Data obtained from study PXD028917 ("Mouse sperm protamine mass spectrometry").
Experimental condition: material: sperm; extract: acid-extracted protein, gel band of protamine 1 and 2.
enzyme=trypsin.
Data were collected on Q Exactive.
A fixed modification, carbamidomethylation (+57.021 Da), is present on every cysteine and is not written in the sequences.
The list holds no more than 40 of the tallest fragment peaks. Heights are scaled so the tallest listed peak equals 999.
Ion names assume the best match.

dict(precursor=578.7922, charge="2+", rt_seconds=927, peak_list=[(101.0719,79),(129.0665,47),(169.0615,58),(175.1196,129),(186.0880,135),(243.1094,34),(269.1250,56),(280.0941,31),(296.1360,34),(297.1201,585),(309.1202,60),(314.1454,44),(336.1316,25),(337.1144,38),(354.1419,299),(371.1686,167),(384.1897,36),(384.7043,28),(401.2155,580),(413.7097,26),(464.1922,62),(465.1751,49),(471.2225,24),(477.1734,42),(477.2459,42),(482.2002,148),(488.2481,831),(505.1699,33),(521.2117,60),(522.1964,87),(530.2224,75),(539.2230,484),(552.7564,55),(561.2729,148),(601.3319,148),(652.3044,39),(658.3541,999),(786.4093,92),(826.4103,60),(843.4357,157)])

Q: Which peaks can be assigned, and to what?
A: y(1) at 175.1196, y(3) at 401.2155, y(4) at 488.2481, y(5) at 601.3319, y(6) at 658.3541, y(7) at 786.4093, y(8) at 843.4357, b(2) at 186.0880, b(3) at 314.1454, b(4) at 371.1686, y(3)-17 at 384.1897, y(4)-17 at 471.2225, y(7)-18^2 at 384.7043, y(8)-17 at 826.4103, y(8)-17^2 at 413.7097, y(9)-18^2 at 477.2459, b(2)-17 at 169.0615, b(3)-18 at 296.1360, b(3)-17 at 297.1201, b(4)-17 at 354.1419, b(5)-17 at 482.2002, b(6)-17 at 539.2230, b(7)-17 at 652.3044, a(1) at 101.0719, internal GQG at 243.1094

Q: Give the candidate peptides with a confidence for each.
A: QGQGQGLSPER (near certain)

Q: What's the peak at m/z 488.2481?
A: The annotation at m/z 488.2481 is y(4), which stands for the last 4 residues (SPER), charge 1+.

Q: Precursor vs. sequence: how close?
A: The calculated value is m/z 578.7889, and the resulting error is +5.7 ppm.

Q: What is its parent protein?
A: Protamine-2 (Prm2, P07978), residues 26 to 36.